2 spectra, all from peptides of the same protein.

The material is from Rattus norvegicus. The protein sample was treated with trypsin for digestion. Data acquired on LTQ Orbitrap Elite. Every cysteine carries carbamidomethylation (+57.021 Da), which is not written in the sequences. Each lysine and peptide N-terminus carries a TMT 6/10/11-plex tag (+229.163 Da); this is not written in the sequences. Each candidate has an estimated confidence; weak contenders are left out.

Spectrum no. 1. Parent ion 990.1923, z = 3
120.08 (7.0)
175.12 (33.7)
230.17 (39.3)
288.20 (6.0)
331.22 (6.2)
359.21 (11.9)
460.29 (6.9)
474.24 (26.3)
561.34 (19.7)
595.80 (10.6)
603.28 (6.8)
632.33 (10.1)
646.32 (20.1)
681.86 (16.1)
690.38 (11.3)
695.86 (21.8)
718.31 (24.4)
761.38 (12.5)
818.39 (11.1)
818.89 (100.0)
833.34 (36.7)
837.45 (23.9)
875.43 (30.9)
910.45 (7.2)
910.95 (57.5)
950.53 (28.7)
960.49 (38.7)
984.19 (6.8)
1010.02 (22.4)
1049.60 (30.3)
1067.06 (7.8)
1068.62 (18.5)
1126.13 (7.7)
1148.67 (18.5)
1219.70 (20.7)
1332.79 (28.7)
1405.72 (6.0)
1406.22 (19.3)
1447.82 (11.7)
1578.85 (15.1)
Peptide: EDEDDKTVMDLAVVLFETATLR
Match confidence: very strong, 99%
Labelled peaks:
| m/z | ion |
|---|---|
| 120.08 | immonium F |
| 175.12 | y1 |
| 230.17 | whole tag |
| 288.20 | y2 |
| 331.22 | a1 |
| 359.21 | b1 |
| 460.29 | y4 |
| 474.24 | b2 |
| 561.34 | y5 |
| 595.80 | b6^2+ |
| 603.28 | b3 |
| 646.32 | b7^2+ |
| 690.38 | y6 |
| 695.86 | b8^2+ |
| 718.31 | b4 |
| 761.38 | b9^2+ |
| 818.89 | b10^2+ |
| 833.34 | b5 |
| 837.45 | y7 |
| 875.43 | b11^2+ |
| 910.95 | b12^2+ |
| 950.53 | y8 |
| 960.49 | b13^2+ |
| 984.19 | p-H2O^3+ |
| 1010.02 | b14^2+ |
| 1049.60 | y9 |
| 1068.62 | y17^2+ |
| 1126.13 | y18^2+ |
| 1148.67 | y10 |
| 1219.70 | y11 |
| 1332.79 | y12 |
| 1447.82 | y13 |
| 1578.85 | y14 |

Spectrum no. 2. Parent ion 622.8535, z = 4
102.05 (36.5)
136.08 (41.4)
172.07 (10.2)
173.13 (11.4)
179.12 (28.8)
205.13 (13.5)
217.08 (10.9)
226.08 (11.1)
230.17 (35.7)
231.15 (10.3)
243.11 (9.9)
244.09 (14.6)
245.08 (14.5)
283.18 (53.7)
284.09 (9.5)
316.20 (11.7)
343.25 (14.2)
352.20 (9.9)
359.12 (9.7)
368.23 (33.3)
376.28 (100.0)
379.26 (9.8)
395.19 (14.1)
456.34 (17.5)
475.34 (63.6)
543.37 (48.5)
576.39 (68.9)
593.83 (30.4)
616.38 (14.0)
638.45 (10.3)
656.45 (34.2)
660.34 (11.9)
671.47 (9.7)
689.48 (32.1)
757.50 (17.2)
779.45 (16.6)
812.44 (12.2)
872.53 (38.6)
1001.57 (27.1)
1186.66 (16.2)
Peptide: LISLTDENALAGNEELTVK
Match confidence: very strong, 99%
Labelled peaks:
| m/z | ion |
|---|---|
| 102.05 | immonium E |
| 172.07 | GN internal |
| 217.08 | TD internal |
| 226.08 | EN-H2O internal |
| 230.17 | whole tag |
| 243.11 | AGN internal |
| 244.09 | EN internal |
| 245.08 | DE internal |
| 343.25 | b1 |
| 359.12 | DEN internal |
| 376.28 | y1 |
| 456.34 | b2 |
| 475.34 | y2 |
| 543.37 | b3 |
| 576.39 | y3 |
| 656.45 | b4 |
| 671.47 | y4-H2O |
| 689.48 | y4 |
| 757.50 | b5 |
| 872.53 | b6 |
| 1001.57 | b7 |
| 1186.66 | b9 |

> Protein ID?
Endoplasmin (Hsp90b1, Q66HD0).

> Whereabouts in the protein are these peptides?
LISLTDENALAGNEELTVK (117-135), EDEDDKTVMDLAVVLFETATLR (703-724).

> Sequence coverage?
The peptides cover 41 of the 804 residues, i.e. 5%.